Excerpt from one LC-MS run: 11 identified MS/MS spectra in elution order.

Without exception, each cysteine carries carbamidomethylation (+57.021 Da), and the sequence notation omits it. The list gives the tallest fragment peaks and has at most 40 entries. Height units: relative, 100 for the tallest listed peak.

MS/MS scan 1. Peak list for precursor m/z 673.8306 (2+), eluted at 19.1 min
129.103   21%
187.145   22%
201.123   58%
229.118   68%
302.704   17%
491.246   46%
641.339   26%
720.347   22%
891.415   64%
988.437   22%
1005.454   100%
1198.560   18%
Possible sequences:
  IDINGNTQTQDK	90%
Explained intensity: 83%
Interpreted peaks:
1005.45 → y9
229.12 → b2
891.42 → y8
201.12 → a2
491.25 → y4
988.44 → y9-NH3
720.35 → y6
129.10 → y1-H2O

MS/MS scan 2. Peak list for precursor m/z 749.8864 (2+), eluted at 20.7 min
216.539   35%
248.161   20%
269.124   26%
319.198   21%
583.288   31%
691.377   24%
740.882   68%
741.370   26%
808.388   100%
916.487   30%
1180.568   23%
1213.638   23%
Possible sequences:
  ERPAEPQPFQATK	90%
Explained intensity: 92%
Interpreted peaks:
808.39 → b7
740.88 → precursor-H2O 2+
583.29 → b5
916.49 → y8
269.12 → b2-NH3
741.37 → precursor-NH3 2+
691.38 → y6
1180.57 → b10
1213.64 → y11
319.20 → y3
248.16 → y2

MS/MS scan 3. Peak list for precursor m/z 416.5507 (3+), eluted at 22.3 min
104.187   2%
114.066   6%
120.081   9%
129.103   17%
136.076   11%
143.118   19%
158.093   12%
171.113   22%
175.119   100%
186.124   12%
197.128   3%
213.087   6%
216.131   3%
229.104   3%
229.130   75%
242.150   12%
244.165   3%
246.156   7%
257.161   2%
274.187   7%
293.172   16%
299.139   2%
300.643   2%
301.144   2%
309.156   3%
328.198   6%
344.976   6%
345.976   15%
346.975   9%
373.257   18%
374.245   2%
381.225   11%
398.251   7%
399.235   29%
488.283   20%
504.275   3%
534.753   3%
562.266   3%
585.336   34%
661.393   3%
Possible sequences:
  GKFDNTPDVVR	99%
Explained intensity: 45%
Interpreted peaks:
175.12 → y1
585.34 → y5
488.28 → y4
373.26 → y3
293.17 → y5 2+
186.12 → b2
158.09 → y1-NH3
120.08 → immonium F
274.19 → y2
213.09 → int(PD)
562.27 → b5
257.16 → y2-NH3

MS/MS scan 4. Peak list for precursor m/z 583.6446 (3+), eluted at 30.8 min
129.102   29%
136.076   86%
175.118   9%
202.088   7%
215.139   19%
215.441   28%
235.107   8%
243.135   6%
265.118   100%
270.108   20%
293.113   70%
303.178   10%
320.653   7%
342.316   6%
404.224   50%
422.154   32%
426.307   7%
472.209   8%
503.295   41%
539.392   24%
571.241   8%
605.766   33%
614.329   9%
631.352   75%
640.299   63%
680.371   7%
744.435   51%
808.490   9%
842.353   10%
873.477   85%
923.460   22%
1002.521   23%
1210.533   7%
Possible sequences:
  KALLIPGDVSDPAHCR	90%
Explained intensity: 18%
Interpreted peaks:
640.30 → y5
605.77 → y11 2+
539.39 → b5
842.35 → y7
175.12 → y1
808.49 → b8
472.21 → y3
320.65 → y5 2+
1210.53 → y11
426.31 → b4
Likely interfering peptide: YEELQVTAGR, 2+, precursor 583.30. Ions: b2 293.11, y3 303.18, y4 404.22, b3 422.15, y5 503.30, y6 631.35, y7 744.44, y8 873.48, y9 1002.52

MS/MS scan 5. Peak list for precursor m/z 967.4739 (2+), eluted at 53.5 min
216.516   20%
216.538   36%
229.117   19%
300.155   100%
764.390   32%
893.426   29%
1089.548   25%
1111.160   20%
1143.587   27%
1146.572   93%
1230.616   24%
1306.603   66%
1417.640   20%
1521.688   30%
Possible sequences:
  ALDLSQCGPVEGFDANIK	90%
Explained intensity: 77%
Interpreted peaks:
300.16 → b3
1146.57 → y11
1306.60 → y12
764.39 → y7
1521.69 → y14
893.43 → y8
1089.55 → y10
1417.64 → y13-NH3
229.12 → int(LD)

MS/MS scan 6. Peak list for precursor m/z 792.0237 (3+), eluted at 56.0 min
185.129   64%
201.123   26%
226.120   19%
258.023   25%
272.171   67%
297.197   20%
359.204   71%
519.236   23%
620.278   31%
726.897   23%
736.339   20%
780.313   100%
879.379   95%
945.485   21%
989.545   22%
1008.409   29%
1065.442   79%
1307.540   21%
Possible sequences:
  AIEGFAM[Oxidation]FALNQGEVCTCPSR	99%
Explained intensity: 71%
Interpreted peaks:
780.31 → y6
879.38 → y7
1065.44 → y9
359.20 → y3
185.13 → b2
620.28 → y5
1008.41 → y8
519.24 → y4
1307.54 → y11
736.34 → b7

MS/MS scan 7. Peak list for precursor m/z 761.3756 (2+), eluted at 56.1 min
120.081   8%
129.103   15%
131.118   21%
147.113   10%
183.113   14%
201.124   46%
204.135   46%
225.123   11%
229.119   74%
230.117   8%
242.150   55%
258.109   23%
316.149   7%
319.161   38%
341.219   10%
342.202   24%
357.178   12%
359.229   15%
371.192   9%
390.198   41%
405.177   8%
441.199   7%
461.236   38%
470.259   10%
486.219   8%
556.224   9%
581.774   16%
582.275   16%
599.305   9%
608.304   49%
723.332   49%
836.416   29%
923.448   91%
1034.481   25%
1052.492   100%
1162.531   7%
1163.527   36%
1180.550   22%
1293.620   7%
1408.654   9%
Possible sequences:
  LDLQESLDFAADGK	99%
Explained intensity: 90%
Interpreted peaks:
1052.49 → y10
923.45 → y9
229.12 → b2
242.15 → int(LQ)
723.33 → y7
608.30 → y6
204.14 → y2
201.12 → a2
390.20 → y4
461.24 → y5
319.16 → y3
1163.53 → y11-NH3
836.42 → y8
1034.48 → y10-H2O
342.20 → b3
258.11 → int(QE)
1180.55 → y11
581.77 → y11-H2O 2+
582.28 → b5-NH3
129.10 → y1-H2O
357.18 → int(DLQ)
470.26 → b4
147.11 → y1
371.19 → int(LQE)
1408.65 → y13
599.31 → b5
405.18 → int(DFAA)
486.22 → int(DLQE)
120.08 → immonium F
316.15 → int(SLD)
1162.53 → y11-H2O

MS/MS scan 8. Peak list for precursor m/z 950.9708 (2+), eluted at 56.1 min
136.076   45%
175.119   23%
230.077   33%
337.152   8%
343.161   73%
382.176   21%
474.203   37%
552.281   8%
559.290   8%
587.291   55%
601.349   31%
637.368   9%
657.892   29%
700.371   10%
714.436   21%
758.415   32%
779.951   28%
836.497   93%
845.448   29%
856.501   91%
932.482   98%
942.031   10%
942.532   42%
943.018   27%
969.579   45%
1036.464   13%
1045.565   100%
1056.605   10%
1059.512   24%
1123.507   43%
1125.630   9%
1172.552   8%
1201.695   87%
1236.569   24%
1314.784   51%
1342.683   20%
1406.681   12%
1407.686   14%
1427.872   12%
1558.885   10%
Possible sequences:
  FAYIGLLSGGTM[Oxidation]SPEDVK	90%
Explained intensity: 15%
Interpreted peaks:
136.08 → immonium Y
1123.51 → y11
1236.57 → y12
382.18 → b3
1342.68 → y14-CH4SO
1407.69 → y14 13C
1036.46 → y10
1406.68 → y14
552.28 → b5

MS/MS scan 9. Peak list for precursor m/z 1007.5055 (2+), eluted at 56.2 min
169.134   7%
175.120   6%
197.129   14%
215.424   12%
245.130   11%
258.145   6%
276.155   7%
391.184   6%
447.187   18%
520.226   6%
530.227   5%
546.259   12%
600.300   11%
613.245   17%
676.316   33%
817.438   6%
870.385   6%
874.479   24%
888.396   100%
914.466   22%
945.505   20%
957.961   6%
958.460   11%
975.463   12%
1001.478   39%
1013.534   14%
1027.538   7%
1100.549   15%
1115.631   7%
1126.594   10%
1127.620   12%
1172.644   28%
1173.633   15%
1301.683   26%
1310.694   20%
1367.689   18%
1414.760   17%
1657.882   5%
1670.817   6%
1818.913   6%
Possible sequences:
  VPFSDTGPIVIPDGVEDEK	99%
Explained intensity: 63%
Interpreted peaks:
888.40 → y8
1001.48 → y9
676.32 → y6
914.47 → b9
1310.69 → y12
1367.69 → y13
447.19 → int(PFSD)
613.25 → int(PDGVED)
1100.55 → y10
1013.53 → b10
197.13 → b2
546.26 → b5
958.46 → y18 2+ 13C
245.13 → int(PF)
169.13 → a2
276.16 → y2
258.15 → y2-H2O
870.39 → y8-H2O
520.23 → y4
1670.82 → y16
391.18 → y3
957.96 → y18 2+

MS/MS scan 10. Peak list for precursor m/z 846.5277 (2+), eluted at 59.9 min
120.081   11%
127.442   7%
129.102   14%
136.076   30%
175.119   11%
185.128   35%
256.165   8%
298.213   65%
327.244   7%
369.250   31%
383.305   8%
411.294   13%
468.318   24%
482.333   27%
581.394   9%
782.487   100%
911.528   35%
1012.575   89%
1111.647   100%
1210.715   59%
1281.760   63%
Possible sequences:
  ALLIAVVTEPVALGAVR	99%
Explained intensity: 80%
Interpreted peaks:
782.49 → y8
1111.65 → y11
1012.58 → y10
298.21 → b3
1281.76 → y13
1210.72 → y12
185.13 → b2
911.53 → y9
482.33 → b5
411.29 → b4
175.12 → y1

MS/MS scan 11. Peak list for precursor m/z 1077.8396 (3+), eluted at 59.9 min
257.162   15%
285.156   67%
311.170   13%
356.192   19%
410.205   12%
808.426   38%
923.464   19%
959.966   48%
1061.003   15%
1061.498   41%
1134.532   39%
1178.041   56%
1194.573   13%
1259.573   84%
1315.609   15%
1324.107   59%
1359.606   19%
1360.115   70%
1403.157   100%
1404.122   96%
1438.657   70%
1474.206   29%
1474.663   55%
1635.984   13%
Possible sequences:
  GNIAASAEYSFSDVVYFTDRDDITGAFSGR	90%
Explained intensity: 69%
Interpreted peaks:
1403.16 → y25 2+
1259.57 → y22 2+
1438.66 → y26 2+
285.16 → b3
1324.11 → y23 2+
1178.04 → y21 2+
959.97 → y17 2+
1134.53 → y20 2+
808.43 → y8
356.19 → b4
1359.61 → y24 2+
923.46 → y9
257.16 → a3
1315.61 → y23-NH3 2+
1061.00 → y19 2+
1194.57 → y11
410.21 → b5-NH3

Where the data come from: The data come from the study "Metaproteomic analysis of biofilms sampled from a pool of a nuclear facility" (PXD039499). The sample: organism: biofilm bacterial community (Sphingomonas, Caulobacter, Acidovorax); material: biofilm scraped from pool wall; setting: storage pool for radioactive materials in a nuclear facility. The peptides come from proteins digested with trypsin. Tandem mass spectra were obtained on Q Exactive HF.